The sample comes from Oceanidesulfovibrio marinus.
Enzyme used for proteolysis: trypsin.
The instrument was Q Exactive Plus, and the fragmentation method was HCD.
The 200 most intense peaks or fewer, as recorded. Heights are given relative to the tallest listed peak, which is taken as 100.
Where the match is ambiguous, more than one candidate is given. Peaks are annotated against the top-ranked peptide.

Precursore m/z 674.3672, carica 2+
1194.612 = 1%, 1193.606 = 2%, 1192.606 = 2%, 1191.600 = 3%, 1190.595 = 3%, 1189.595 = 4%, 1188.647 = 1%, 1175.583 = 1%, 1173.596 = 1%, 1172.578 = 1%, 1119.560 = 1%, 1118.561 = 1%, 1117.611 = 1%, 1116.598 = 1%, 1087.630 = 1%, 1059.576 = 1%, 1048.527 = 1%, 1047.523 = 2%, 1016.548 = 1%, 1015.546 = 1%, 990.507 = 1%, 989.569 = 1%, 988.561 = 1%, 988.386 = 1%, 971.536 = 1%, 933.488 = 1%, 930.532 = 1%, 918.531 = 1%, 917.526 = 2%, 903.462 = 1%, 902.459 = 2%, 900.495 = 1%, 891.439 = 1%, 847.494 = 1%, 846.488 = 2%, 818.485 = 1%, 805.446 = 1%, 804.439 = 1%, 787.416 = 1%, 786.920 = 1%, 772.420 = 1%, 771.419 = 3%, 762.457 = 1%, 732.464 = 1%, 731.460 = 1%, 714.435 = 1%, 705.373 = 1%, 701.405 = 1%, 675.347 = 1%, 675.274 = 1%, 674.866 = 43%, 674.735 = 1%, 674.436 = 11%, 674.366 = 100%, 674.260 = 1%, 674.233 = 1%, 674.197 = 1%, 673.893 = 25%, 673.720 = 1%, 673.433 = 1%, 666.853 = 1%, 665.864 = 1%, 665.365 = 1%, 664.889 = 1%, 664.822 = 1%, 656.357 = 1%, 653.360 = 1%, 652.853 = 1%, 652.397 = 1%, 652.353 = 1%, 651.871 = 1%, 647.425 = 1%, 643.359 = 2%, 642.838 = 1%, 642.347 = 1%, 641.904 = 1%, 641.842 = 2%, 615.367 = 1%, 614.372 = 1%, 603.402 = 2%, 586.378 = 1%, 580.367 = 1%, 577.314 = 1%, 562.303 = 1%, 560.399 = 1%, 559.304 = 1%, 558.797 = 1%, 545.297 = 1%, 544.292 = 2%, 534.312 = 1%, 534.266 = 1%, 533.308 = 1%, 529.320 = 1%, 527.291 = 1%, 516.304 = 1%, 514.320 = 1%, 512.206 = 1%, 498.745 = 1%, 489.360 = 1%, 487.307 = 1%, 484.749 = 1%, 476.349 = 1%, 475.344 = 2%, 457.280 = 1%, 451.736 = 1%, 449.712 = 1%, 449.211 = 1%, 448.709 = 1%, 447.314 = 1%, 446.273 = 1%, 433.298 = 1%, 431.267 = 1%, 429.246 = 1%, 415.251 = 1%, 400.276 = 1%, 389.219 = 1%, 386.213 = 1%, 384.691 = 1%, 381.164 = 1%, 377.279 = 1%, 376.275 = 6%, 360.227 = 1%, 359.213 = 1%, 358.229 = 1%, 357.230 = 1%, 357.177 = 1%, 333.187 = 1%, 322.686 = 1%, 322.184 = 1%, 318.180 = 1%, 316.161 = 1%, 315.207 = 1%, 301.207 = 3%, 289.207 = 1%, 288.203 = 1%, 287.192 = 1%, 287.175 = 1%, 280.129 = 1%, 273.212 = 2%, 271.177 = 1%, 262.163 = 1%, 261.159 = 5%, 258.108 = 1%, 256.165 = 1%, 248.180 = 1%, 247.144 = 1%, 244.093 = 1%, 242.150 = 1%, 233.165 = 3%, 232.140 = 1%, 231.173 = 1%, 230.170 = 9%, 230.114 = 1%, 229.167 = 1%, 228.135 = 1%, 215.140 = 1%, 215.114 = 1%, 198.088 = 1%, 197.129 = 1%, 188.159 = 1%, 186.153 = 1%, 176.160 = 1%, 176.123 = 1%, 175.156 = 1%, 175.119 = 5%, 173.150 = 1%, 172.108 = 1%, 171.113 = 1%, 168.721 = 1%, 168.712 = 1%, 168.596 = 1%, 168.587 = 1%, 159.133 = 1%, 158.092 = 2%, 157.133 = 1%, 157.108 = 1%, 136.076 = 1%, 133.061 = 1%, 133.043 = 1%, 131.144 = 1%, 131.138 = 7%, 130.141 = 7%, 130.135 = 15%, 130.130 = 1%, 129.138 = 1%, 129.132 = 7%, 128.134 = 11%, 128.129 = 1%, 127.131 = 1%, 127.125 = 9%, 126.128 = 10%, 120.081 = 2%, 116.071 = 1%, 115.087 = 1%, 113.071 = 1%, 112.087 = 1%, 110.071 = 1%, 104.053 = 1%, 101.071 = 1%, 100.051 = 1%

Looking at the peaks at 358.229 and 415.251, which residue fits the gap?
With a residue mass of 57.021, glycine (G) matches the gap of 57.022.

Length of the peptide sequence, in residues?
The peptide is 11 residues long.

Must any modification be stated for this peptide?
Yes. Mods: a TMT 6/10/11-plex tag on the N-terminus.

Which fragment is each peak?
175.119 y1+
232.140 y2+
333.187 y3+
446.273 y4+
577.314 y5+
705.373 y6+
804.439 y7+
933.488 y8+
990.507 y9+
1047.523 y10+
301.207 b1+
358.229 b2+
415.251 b3+
544.292 b4+
643.359 b5+
771.419 b6+
902.459 b7+
1015.546 b8+
1116.598 b9+
157.108 y1-H2O+
158.092 y1-NH3+
215.114 y2-NH3+
316.161 y3-NH3+
429.246 y4-NH3+
787.416 y7-NH3+
273.212 a1+
615.367 a5+
665.365 p-H2O++
674.366 p++
244.093 internal GGE
357.177 internal EVQ
101.071 imm(Q)
104.053 imm(M)
112.087 imm(R-NH3)
230.170 cleaved tag
126.128 tag reporter
127.125 tag reporter
127.131 tag reporter
128.129 tag reporter
128.134 tag reporter
129.132 tag reporter
129.138 tag reporter
130.130 tag reporter
130.135 tag reporter
130.141 tag reporter
131.138 tag reporter
131.144 tag reporter
176.123 y1+ isotope
231.173 cleaved tag isotope
545.297 b4+ isotope
665.864 p-H2O++ isotope
674.866 p++ isotope
772.420 b6+ isotope
805.446 y7+ isotope
903.462 b7+ isotope
1016.548 b8+ isotope
1048.527 y10+ isotope

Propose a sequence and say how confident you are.
[+229.1629]-AGGEVQMLTGR, 0.99

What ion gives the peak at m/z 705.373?
m/z 705.373 is labelled y6+, which refers to the last 6 residues (QMLTGR), charge 1+.